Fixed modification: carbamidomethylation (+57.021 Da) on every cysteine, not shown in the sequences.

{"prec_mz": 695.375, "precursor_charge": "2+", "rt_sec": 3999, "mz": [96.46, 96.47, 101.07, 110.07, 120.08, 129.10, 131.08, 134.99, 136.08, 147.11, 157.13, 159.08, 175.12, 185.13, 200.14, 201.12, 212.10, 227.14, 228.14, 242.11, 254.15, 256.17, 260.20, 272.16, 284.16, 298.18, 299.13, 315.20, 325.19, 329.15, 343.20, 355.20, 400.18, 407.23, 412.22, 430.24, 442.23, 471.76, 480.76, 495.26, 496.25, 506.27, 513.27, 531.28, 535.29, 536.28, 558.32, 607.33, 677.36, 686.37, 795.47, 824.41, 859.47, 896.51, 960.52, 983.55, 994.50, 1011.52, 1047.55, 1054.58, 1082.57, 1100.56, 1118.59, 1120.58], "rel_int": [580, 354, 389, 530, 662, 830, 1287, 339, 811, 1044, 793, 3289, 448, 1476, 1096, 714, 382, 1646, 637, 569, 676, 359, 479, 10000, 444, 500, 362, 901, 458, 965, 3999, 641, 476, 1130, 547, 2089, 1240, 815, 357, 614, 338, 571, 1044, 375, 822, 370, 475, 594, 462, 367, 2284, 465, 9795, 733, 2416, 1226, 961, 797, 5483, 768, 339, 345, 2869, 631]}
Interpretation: SALASTPNLQM[+15.9949]LK
How sure: 0.99
Chemical formula: C59H104N16O20S | Calculated monoisotopic mass: 1388.7334 Da | From protein: glucuronosyltransferase (WBGene00092700, A0A2A6CVU3) | Measured neutral mass: 1388.735 Da | Order not fixed by the main ion series: S1-A2, P7-L9
Assignments: y1 +K = 147.11 | y2 +L = 260.20 | y3 +M[+15.9949] = 407.23 | y4 +Q = 535.29 | y7 +PNL = 859.47 | y8 +T = 960.52 | y8^2 = 480.76 | y9 +S = 1047.55 | y10 +A = 1118.59 | b2 +SA = 159.08 | b3 +L = 272.16 | b4 +A = 343.20 | b6 +ST = 531.28 | y1-18 = 129.10 | y7-64 = 795.47 | y8-64 = 896.51 | y8-18^2 = 471.76 | y9-64 = 983.55 | y10-64 = 1054.58 | y11-18^2 = 607.33 | b3-18 = 254.15 | b4-18 = 325.19 | b5-18 = 412.22 | b6-18 = 513.27 | a2 = 131.08 | a4 = 315.20 | parent-18^2 = 686.37 | internal-AL-28 = 157.13 | internal-AL = 185.13 | internal-NL-28 = 200.14 | internal-PN = 212.10 | internal-NL = 228.14 | internal-ALA = 256.17 | internal-STPN = 400.18 | imm. Q = 101.07

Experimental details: Species in the dataset: Caenorhabditis briggsae and Pristionchus pacificus. Recorded for this sample: material: whole animals (gravid adults); genotype: wild type; treatment: IgG control (rabbit IgG); time: adult; extract: immunoprecipitation. Protease used: trypsin. Instrument and fragmentation method: Q Exactive Plus, HCD.